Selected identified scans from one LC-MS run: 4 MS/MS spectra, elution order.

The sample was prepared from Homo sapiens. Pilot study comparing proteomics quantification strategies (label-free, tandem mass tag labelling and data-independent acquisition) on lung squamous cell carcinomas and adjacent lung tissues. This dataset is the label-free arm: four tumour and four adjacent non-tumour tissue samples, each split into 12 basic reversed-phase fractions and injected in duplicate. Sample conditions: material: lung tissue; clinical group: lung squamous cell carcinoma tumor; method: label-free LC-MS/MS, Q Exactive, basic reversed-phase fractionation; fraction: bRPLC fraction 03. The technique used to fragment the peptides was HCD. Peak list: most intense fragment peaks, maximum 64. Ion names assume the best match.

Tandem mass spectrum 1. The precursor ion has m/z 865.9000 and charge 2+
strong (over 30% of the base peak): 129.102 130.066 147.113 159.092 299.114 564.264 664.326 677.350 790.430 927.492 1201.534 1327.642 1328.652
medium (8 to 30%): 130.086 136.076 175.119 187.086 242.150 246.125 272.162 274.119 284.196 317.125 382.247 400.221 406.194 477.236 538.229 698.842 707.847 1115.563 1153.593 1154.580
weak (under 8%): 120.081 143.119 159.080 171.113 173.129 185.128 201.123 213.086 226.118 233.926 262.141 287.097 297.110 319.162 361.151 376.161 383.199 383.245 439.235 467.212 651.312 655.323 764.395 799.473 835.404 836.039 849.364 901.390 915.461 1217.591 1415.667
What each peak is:
y1-H2O	129.102
y1-NH3	130.086
y1	147.113
imm. W	159.092
internal-LS-CO	173.129
internal-LS	201.123
internal-PD	213.086
internal-WS-CO	246.125
y2	262.141
internal-LSA	272.162
internal-WS	274.119
b2-H2O	299.114
b2	317.125
y3	319.162
a3	376.161
y4	406.194
internal-STHL	439.235
y5	477.236
internal-PDSTH	538.229
y6	564.264
internal-PDSTHL	651.312
y13-H2O^2	655.323
y13^2	664.326
y7	677.350
y14-H2O^2	698.842
y14^2	707.847
y8	790.430
y9	927.492
y11	1115.563
y13	1327.642
y13 iso1	1328.652
Match: (carb)-SWSPDSTHLLSASGDK (confidence 0.99)
PTMs: carbamylation on the N-terminus | Source protein: WD repeat-containing protein 1 (WDR1, O75083) | Protein's organism: Homo sapiens | Measured neutral mass: 1729.785 Da

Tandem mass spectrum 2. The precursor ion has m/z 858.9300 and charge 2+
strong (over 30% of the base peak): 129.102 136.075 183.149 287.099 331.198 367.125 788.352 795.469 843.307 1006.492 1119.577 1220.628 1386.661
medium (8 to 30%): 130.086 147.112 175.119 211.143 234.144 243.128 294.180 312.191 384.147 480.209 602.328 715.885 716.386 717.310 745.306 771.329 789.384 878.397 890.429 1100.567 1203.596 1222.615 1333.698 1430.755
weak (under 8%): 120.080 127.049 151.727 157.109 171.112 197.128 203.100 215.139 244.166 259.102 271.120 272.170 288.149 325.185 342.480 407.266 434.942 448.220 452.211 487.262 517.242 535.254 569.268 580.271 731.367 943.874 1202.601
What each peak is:
imm. F	120.080
y1-H2O	129.102
y1-NH3	130.086
y1	147.112
internal-PI-CO	183.149
internal-IT-H2O	197.128
internal-PI	211.143
internal-IT	215.139
y2	234.144
a3	259.102
b3	287.099
internal-PIT-H2O	294.180
internal-PIT	312.191
internal-NPI	325.185
y3	331.198
b4-NH3	367.125
b4	384.147
b5-NH3	480.209
b6-H2O	580.271
y5	602.328
y12^2	715.885
y12^2 iso1	716.386
y6	731.367
y8	1006.492
y9	1119.577
y10-H2O	1202.601
y10-NH3	1203.596
y10	1220.628
y11	1333.698
b12	1386.661
y12	1430.755
Match: N(deam)GNPITIFQERDPSK (confidence 0.85); else NGN(deam)PITIFQERDPSK (confidence 0.15)
The peaks do not settle the modification site.
PTMs: deamidation on N1 | Source protein: Glyceraldehyde-3-phosphate dehydrogenase (GAPDH, P04406) | Protein's organism: Homo sapiens | Measured neutral mass: 1715.845 Da

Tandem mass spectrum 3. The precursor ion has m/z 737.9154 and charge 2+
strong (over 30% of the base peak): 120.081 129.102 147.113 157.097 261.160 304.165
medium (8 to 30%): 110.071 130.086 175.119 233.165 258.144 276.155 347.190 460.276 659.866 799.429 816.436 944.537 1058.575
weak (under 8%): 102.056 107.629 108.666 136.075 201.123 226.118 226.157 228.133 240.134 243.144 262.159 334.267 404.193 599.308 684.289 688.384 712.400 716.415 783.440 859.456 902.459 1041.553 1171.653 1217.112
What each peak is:
imm. E	102.056
imm. F	120.081
a1	129.102
y1-NH3	130.086
y1	147.113
b1	157.097
internal-LN	228.133
internal-FL-CO	233.165
internal-NK	243.144
y2-H2O	258.144
internal-FL	261.160
y2	276.155
b2	304.165
y3	347.190
y4	460.276
y11^2	659.866
y6	688.384
y7-NH3	799.429
y7	816.436
b7	902.459
y8	944.537
y9-NH3	1041.553
y9	1058.575
y10	1171.653
Match: (carb)-LFLNKQDLLAEK (confidence 0.99)
PTMs: carbamylation on the N-terminus | Source protein: Guanine nucleotide-binding protein G(s) subunit alpha isoforms short (GNAS, P63092) | Protein's organism: Homo sapiens | Measured neutral mass: 1473.816 Da

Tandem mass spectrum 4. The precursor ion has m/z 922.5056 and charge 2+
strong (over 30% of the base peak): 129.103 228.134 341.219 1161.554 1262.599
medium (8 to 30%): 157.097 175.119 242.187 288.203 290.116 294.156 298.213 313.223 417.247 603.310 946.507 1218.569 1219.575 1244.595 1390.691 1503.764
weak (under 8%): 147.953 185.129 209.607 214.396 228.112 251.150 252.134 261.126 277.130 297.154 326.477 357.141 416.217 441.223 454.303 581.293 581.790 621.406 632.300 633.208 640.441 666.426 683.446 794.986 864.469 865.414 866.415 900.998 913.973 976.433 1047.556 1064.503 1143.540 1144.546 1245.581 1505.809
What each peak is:
a1	129.103
b1	157.097
y1	175.119
internal-AL	185.129
b2	228.134
internal-LK	242.187
y2	288.203
internal-PAQ	297.154
internal-ALL	298.213
a3	313.223
b3	341.219
y3	417.247
b4	454.303
y5	603.310
b6-NH3	666.426
b6	683.446
y7	865.414
y8-NH3	976.433
y9	1064.503
y10-H2O	1143.540
y10-H2O iso1	1144.546
y10	1161.554
y11-H2O	1244.595
y11-NH3	1245.581
y11	1262.599
y12	1390.691
Match: (carb)-LALLKTPAQFDADELR (confidence 0.90)
PTMs: carbamylation on the N-terminus | Source protein: Annexin A1 (ANXA1, P04083) | Protein's organism: Homo sapiens | Measured neutral mass: 1842.997 Da